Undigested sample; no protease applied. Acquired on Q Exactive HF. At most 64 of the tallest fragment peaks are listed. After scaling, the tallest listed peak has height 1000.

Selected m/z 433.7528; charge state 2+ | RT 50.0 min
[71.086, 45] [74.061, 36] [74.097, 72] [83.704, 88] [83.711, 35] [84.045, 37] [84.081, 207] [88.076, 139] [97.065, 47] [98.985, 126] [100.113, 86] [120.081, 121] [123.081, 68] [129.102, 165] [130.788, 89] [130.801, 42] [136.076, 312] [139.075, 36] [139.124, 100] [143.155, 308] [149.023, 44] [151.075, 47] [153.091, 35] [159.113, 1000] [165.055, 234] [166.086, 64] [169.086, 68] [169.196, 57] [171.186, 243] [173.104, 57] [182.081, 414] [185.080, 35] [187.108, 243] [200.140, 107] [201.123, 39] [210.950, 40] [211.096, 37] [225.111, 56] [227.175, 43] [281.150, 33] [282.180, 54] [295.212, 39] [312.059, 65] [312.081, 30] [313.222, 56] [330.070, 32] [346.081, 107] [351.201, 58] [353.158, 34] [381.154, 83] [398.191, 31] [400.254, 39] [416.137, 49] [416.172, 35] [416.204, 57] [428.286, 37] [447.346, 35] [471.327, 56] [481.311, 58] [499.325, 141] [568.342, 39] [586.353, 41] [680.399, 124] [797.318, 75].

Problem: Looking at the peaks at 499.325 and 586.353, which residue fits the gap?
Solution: The gap amounts to 87.028; the matching residue is serine (S) at residue mass 87.032.

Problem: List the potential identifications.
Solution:
1) SVAKISVY, probability 98%

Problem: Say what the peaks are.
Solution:
84.081 imm K-NH3
136.076 imm Y
159.113 a2+
182.081 y1+
187.108 b2+
281.150 y2+
313.222 internal AKI
400.254 internal AKIS
428.286 internal KISV
471.327 a5+
481.311 b5-H2O+
499.325 b5+
568.342 b6-H2O+
586.353 b6+
680.399 y6+

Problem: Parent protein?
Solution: Sialidase-1 (NEU1, Q99519), residues 405 to 412.